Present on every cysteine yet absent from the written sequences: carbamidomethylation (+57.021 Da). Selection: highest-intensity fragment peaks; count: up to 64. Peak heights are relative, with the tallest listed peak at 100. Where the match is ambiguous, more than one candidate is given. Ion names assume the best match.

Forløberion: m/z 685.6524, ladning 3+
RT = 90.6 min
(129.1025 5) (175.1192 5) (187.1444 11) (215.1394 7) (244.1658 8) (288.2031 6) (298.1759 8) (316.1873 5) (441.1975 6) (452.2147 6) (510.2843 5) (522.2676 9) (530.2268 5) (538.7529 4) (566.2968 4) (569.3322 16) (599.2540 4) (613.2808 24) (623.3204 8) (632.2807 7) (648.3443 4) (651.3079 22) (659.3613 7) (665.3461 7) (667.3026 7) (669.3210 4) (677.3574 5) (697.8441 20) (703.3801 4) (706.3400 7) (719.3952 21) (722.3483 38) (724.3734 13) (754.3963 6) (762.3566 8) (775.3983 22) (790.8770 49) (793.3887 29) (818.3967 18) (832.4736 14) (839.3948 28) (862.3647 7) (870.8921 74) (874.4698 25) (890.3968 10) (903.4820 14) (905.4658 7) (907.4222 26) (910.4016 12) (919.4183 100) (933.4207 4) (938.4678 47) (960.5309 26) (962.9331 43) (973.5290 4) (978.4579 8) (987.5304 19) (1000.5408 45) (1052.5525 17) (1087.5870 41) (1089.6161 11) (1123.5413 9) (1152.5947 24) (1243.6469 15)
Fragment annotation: {"175.1192": "y1 +R", "522.2676": "y4 +EAF", "651.3079": "y5 +E", "722.3483": "y6 +A", "793.3887": "y7 +A", "907.4222": "y8 +N", "978.4579": "y9 +A", "818.3967": "b7", "933.4207": "b8 +D", "667.3026": "b13^2+", "890.3968": "y8-NH3", "530.2268": "b10-H2O^2+"}
ID: M[Oxidation]YLSHAVDGSANAAEEAFR
P(correct): 90%
Mods: oxidation on M1
Calculated monoisotopic mass: 2053.9164 Da
Mass error: +9.2 ppm
Taxon: Toxoplasma gondii

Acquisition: Organisms in this study: Homo sapiens and Toxoplasma gondii RH. Sample conditions: strain: RH AP2XII-1 mAID / AP2XI-2 mAID; material: infected human foreskin fibroblast cells; genotype: AP2XII-1 and AP2XI-2 conditional double knockdown (auxin-inducible degron); treatment: indole-3-acetic acid (AP2 depletion); time: 48 h; medium: DMEM with 10% fetal bovine serum. Protein digestion was performed with trypsin. Mass spectrometer used: Q Exactive HF.